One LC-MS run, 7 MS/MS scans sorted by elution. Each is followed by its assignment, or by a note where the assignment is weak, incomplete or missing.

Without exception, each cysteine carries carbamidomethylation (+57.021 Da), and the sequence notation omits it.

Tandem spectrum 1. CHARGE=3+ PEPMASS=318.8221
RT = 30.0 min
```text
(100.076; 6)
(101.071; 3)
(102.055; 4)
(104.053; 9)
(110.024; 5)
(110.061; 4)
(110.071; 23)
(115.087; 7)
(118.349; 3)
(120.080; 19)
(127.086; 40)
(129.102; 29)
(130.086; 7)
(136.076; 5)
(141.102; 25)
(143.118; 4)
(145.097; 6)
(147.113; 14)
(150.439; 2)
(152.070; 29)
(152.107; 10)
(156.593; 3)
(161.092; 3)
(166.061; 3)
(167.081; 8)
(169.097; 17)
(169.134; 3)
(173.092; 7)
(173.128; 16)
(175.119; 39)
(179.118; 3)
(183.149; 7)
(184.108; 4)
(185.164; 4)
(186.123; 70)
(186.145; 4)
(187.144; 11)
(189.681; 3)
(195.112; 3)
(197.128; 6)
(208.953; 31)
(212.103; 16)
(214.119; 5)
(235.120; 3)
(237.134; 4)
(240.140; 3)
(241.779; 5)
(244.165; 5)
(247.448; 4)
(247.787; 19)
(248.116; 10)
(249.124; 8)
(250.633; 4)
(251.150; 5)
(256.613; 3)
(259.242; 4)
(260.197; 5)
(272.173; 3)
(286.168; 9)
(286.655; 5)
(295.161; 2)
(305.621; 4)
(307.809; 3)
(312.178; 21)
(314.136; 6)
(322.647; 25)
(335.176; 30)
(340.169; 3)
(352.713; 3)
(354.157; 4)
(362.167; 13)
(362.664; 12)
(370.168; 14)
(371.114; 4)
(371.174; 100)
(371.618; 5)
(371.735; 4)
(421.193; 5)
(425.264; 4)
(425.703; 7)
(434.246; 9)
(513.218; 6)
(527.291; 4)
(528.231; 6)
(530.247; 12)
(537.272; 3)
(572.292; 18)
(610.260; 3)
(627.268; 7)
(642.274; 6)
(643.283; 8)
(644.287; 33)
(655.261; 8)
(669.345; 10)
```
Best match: NVPNW[Dioxidation]HR 0.90
Precursor error: -2.4 ppm
Cleavages seen: 5 of 6
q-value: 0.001
Fragment ions: 110.071 = imm(H) | 156.593 = y2++ | 175.119 = y1 | 186.123 = a2 | 214.119 = b2 | 247.787 = y5+++ | 312.178 = y2 | 314.136 = y4-NH3++ | 322.647 = y4++ | 362.664 = y5-NH3++ | 371.174 = y5++ | 513.218 = y3-NH3 | 530.247 = y3 | 627.268 = y4-NH3 | 643.283 = b5 | 644.287 = y4

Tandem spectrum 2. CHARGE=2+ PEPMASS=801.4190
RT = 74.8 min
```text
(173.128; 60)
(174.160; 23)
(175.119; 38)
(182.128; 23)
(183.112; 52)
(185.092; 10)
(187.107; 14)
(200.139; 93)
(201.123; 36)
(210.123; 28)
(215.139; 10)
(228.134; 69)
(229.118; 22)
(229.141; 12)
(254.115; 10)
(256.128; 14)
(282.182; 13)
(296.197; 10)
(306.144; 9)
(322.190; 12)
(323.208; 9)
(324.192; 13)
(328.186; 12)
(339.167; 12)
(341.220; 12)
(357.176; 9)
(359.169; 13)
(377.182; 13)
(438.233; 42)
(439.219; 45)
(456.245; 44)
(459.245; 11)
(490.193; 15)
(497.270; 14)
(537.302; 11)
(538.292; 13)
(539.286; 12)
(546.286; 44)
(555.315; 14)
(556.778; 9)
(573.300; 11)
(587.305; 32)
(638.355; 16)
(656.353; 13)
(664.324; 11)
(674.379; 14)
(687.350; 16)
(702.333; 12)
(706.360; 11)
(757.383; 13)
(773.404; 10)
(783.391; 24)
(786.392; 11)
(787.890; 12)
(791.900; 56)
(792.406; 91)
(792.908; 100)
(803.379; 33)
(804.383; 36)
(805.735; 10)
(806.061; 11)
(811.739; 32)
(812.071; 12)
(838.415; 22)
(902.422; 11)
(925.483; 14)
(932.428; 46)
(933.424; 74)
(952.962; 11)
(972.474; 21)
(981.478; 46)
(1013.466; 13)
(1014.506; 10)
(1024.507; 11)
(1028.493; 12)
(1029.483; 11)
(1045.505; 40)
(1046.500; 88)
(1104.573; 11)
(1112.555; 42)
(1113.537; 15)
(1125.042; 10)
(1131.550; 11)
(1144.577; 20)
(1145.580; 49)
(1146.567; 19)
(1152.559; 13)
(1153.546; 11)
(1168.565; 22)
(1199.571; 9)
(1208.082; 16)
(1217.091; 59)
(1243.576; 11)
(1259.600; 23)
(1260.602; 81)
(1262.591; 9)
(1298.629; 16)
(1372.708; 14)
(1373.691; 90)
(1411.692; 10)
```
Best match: QVIDVLETDQHFR as its M+2 isotope 0.90
Cleavages seen: 11 of 12
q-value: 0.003
Fragment ions: 175.119 = y1 | 200.139 = a2 | 210.123 = b2-H2O | 228.134 = b2 | 322.190 = y2 | 323.208 = b3-H2O | 324.192 = b3-NH3 | 328.186 = int. VID | 341.220 = b3 | 438.233 = b4-H2O | 439.219 = b4-NH3 | 456.245 = b4 | 459.245 = y3 | 537.302 = b5-H2O | 538.292 = b5-NH3 | 555.315 = b5 | 587.305 = y4 | 702.333 = y5 | 791.900 = parent-NH3++ | 792.406 = parent-NH3++ iso1 | 792.908 = parent-NH3++ iso2 | 803.379 = y6 | 804.383 = y6 iso1 | 932.428 = y7 | 933.424 = y7 iso1 | 1045.505 = y8 | 1046.500 = y8 iso1 | 1144.577 = y9 | 1145.580 = y9 iso1 | 1259.600 = y10 | 1260.602 = y10 iso1

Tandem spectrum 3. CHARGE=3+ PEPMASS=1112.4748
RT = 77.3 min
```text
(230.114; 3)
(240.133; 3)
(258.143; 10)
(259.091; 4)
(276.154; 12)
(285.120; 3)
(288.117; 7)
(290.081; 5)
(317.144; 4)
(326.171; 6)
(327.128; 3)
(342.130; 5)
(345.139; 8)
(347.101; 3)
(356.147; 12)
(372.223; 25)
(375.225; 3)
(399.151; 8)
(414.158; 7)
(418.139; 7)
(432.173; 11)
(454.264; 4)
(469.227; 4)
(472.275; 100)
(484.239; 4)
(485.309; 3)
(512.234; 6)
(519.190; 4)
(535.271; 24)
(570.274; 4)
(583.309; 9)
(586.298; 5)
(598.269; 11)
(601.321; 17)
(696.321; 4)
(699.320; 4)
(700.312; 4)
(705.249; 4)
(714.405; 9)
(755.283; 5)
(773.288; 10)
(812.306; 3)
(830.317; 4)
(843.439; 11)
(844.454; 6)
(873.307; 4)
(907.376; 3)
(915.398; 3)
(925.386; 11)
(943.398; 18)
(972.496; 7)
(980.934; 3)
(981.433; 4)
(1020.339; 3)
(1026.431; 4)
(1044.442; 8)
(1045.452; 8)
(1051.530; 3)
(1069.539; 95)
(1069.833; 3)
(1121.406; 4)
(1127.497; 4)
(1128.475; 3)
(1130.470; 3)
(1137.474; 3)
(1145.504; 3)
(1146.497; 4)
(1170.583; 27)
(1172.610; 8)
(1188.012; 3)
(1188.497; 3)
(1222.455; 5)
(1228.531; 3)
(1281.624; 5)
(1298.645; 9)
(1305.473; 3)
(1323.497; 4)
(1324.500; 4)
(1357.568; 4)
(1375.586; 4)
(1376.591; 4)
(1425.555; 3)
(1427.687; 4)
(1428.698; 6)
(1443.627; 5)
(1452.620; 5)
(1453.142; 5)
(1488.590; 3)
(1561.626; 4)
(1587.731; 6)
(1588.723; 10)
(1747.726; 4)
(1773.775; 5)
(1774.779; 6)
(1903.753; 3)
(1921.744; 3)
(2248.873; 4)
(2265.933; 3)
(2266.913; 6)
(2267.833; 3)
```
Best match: GSAESPDEGITTTEGEGECEQTPEELEPVEK as its M+1 isotope 0.75; none of these 0.25
Fragment ions: 230.114 = int. QT | 258.143 = y2-H2O | 259.091 = int. EE | 276.154 = y2 | 288.117 = int. SAE | 290.081 = int. EC | 317.144 = a4 | 326.171 = int. EPV | 327.128 = b4-H2O | 342.130 = int. PDE | 345.139 = b4 | 347.101 = int. GEC | 356.147 = int. PEE | 375.225 = y3 | 399.151 = int. PDEG | 414.158 = b5-H2O | 418.139 = int. CEQ | 432.173 = b5 | 454.264 = y4-H2O | 469.227 = int. PEEL | 472.275 = y4 | 512.234 = int. PDEGI | 519.190 = int. CEQT | 535.271 = y9++ | 583.309 = y5-H2O | 598.269 = int. PEELE | 601.321 = y5 | 714.405 = y6 | 755.283 = b8-H2O | 773.288 = b8 | 812.306 = b9-H2O | 830.317 = b9 | 843.439 = y7 | 915.398 = a10 | 925.386 = b10-H2O | 943.398 = b10 | 972.496 = y8 | 1026.431 = b11-H2O | 1044.442 = b11 | 1045.452 = b11 iso1 | 1051.530 = y9-H2O | 1069.539 = y9 | 1127.497 = b12-H2O | 1137.474 = y20-NH3++ | 1145.504 = b12 | 1146.497 = b12 iso1 | 1170.583 = y10 | 1188.012 = y21-NH3++ | 1228.531 = b13-H2O | 1281.624 = y11-NH3 | 1298.645 = y11 | 1357.568 = b14-H2O | 1375.586 = b14 | 1376.591 = b14 iso1 | 1427.687 = y12 | 1428.698 = y12 iso1 | 1443.627 = y26-NH3++ | 1561.626 = b16 | 1587.731 = y13 | 1588.723 = y13 iso1 | 1747.726 = b18 | 1773.775 = y15 | 1774.779 = y15 iso1 | 2248.873 = b22-NH3 | 2265.933 = b22

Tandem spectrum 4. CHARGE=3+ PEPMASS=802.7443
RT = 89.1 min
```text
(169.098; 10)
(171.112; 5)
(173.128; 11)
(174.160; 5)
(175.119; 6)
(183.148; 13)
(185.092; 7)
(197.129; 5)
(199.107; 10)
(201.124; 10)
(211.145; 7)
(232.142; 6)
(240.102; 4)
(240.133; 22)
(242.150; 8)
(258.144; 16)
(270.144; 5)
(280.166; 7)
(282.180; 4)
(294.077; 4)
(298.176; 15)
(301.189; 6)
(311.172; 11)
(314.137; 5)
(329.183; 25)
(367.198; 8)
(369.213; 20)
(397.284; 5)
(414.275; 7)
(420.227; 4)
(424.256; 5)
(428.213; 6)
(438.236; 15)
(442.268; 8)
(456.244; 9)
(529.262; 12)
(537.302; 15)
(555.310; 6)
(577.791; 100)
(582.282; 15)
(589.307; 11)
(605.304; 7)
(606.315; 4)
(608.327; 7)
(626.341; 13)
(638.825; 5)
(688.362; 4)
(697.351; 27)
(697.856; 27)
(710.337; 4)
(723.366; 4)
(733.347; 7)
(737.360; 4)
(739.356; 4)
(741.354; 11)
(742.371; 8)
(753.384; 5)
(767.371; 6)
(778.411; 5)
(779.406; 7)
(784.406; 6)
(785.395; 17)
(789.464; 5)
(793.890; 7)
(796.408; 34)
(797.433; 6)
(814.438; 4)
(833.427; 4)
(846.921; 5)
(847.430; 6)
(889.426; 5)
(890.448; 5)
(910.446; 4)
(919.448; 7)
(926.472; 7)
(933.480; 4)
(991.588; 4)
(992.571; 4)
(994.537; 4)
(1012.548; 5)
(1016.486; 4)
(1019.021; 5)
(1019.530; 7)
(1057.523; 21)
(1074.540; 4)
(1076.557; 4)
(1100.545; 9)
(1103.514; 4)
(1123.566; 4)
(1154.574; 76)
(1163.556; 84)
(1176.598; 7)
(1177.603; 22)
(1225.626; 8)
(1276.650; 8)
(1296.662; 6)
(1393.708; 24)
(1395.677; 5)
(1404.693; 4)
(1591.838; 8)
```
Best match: SPLASVASTPTPAAPPAFHGMLER as its M+1 isotope 0.99
Cleavages seen: 17 of 23
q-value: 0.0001
Fragment ions: 169.098 = int. PA | 171.112 = int. VA | 175.119 = y1 | 183.148 = int. PL-CO | 185.092 = b2 | 199.107 = int. TP | 211.145 = int. PL | 240.133 = int. PAA | 258.144 = int. ASV | 270.144 = int. TPA | 280.166 = b3-H2O | 282.180 = int. PLA | 298.176 = b3 | 329.183 = int. ASVA | 367.198 = int. PTPA | 369.213 = b4 | 438.236 = b5-H2O | 456.244 = b5 | 529.262 = y9++ | 537.302 = b6-H2O | 555.310 = b6 | 577.791 = y10++ | 605.304 = y5 | 626.341 = b7 | 688.362 = y13-H2O++ | 697.351 = y13++ | 697.856 = y13++ iso1 | 739.356 = y14-NH3++ | 742.371 = y6 | 796.408 = y15++ | 814.438 = b9 | 846.921 = y16++ | 847.430 = y16++ iso1 | 889.426 = y7 | 890.448 = y17++ | 994.537 = b11-H2O | 1012.548 = b11 | 1019.021 = y20++ | 1019.530 = y20++ iso1 | 1057.523 = y9 | 1154.574 = y10 | 1225.626 = y11 | 1296.662 = y12 | 1393.708 = y13

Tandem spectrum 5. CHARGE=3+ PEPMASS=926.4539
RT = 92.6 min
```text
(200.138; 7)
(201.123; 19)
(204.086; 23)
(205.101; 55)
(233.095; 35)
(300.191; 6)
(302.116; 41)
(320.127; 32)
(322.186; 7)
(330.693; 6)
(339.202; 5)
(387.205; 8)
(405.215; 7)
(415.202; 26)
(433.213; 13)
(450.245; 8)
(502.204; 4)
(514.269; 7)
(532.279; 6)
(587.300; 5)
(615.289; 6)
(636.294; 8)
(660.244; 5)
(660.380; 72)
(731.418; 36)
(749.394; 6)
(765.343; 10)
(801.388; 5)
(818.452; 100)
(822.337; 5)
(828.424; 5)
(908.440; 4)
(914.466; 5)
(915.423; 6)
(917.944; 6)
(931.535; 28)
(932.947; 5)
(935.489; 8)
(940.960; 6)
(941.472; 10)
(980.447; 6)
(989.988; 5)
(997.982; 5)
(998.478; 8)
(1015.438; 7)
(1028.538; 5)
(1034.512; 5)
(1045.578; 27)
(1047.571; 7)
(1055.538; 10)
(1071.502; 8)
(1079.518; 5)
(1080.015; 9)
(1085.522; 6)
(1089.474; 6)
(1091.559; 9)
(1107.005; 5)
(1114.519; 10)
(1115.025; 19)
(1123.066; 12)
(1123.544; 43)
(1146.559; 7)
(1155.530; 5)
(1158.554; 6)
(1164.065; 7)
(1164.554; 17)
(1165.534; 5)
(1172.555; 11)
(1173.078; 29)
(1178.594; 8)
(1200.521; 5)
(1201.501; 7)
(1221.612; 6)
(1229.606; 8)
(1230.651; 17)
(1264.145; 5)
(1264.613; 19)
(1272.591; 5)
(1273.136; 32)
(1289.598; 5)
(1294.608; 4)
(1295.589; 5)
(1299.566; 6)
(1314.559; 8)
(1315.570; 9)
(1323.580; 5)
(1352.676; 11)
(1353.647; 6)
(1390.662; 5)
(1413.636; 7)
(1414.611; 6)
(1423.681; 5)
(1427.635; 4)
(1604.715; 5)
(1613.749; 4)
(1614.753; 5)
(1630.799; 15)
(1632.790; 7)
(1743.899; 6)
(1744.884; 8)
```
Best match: TMSIVSYNHLGN[Deamidated]NDGQNLSAPLQFR 0.30; TMSIVSYNHLGNN[Deamidated]DGQNLSAPLQFR 0.30; TMSIVSYN[Deamidated]HLGNNDGQNLSAPLQFR 0.25; none of these 0.15
These differ only in where the modification sits.
Fragment ions for the leading candidate: 201.123 = int. SI | 205.101 = a2 | 233.095 = b2 | 300.191 = int. SIV | 302.116 = b3-H2O | 320.127 = b3 | 322.186 = y2 | 330.693 = y5++ | 339.202 = int. PLQ | 405.215 = a4 | 415.202 = b4-H2O | 433.213 = b4 | 450.245 = y3 | 502.204 = int. SYNH | 514.269 = b5-H2O | 532.279 = b5 | 660.380 = y5 | 731.418 = y6 | 765.343 = b14-H2O++ | 818.452 = y7 | 931.535 = y8 | 932.947 = y17-NH3++ | 941.472 = y17++ | 980.447 = b18++ | 998.478 = y18++ | 1015.438 = b19-NH3++ | 1028.538 = y9-NH3 | 1045.578 = y9 | 1071.502 = y19-NH3++ | 1080.015 = y19++ | 1114.519 = y20-H2O++ | 1115.025 = y20-NH3++ | 1123.544 = y20++ | 1146.559 = b10 | 1155.530 = b22-H2O++ | 1164.065 = y21-H2O++ | 1164.554 = b22++ | 1173.078 = y21++ | 1229.606 = y22++ | 1230.651 = y11 | 1264.613 = y23-NH3++ | 1273.136 = y23++ | 1604.715 = b15 | 1613.749 = y15-H2O | 1614.753 = y15-NH3

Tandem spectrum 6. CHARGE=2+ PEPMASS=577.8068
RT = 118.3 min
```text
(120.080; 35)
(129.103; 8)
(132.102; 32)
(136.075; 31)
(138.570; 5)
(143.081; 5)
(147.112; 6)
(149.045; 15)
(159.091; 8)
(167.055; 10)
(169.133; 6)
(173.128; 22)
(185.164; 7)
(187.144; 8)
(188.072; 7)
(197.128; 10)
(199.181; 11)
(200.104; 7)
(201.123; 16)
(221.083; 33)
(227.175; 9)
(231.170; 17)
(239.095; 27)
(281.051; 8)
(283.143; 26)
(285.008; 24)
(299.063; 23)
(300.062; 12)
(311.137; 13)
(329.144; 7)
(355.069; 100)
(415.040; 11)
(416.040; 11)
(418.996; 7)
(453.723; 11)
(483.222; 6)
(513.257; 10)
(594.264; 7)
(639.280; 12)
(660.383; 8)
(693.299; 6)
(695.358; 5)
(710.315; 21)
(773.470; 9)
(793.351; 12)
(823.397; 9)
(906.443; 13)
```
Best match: YFAQEALTVL 0.99
Precursor error: -2.5 ppm
Cleavages seen: 6 of 9
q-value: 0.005
Fragment ions: 120.080 = imm(F) | 132.102 = y1 | 136.075 = imm(Y) | 231.170 = y2 | 283.143 = a2 | 311.137 = b2 | 329.144 = int. AQE | 639.280 = b5 | 710.315 = b6 | 823.397 = b7 | 906.443 = b8-H2O

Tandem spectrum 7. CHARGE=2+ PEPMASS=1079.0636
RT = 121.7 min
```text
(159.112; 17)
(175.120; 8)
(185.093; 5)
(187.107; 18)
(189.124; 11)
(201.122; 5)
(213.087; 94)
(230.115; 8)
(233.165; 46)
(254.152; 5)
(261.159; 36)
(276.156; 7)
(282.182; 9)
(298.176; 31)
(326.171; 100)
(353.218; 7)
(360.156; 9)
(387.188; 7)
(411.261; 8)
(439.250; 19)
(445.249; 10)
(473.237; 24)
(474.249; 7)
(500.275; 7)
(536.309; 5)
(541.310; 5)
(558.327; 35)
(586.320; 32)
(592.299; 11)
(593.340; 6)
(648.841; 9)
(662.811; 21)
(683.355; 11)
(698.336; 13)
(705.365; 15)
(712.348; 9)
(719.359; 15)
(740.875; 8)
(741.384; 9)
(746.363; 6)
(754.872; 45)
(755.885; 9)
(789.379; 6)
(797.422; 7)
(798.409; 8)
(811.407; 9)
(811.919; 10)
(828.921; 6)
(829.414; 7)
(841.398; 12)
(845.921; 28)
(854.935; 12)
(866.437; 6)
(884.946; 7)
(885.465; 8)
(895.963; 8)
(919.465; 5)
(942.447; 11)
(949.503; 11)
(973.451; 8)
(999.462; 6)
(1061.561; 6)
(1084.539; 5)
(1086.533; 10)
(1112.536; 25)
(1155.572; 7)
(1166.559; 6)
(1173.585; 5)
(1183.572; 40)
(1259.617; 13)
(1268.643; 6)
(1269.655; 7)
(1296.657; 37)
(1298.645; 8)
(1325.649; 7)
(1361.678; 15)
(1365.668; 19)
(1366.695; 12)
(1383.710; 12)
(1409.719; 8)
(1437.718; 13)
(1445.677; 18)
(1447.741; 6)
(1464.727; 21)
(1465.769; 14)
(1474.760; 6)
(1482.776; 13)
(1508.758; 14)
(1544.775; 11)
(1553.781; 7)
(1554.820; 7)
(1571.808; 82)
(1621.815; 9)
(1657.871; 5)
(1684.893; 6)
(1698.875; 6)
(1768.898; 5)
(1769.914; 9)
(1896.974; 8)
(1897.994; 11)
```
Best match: LFPDIPIGYSGHETGIAISVA 0.90
Precursor error: -1.3 ppm
Cleavages seen: 8 of 20
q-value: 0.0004
Fragment ions: 189.124 = y2 | 233.165 = a2 | 261.159 = b2 | 276.156 = y3 | 326.171 = int. PDI | 360.156 = int. FPD | 445.249 = a4 | 473.237 = b4 | 536.309 = int. PDIPI | 558.327 = a5 | 586.320 = b5 | 884.946 = b17++ | 1361.678 = y14 | 1474.760 = y15 | 1553.781 = y16-H2O | 1571.808 = y16 | 1684.893 = y17 | 1768.898 = b17 | 1769.914 = b17 iso1 | 1896.974 = y19

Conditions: Source species: Cricetulus griseus. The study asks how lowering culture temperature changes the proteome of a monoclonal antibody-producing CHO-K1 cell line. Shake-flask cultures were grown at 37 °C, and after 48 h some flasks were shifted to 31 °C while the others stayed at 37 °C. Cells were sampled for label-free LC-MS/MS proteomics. Sample details: strain: CHO-K1 (monoclonal antibody producing); material: cells; medium: SFM-II; treatment: 37 °C (no shift). Enzyme used for proteolysis: trypsin. Peptides were fragmented with HCD and the spectra were recorded on Orbitrap Eclipse.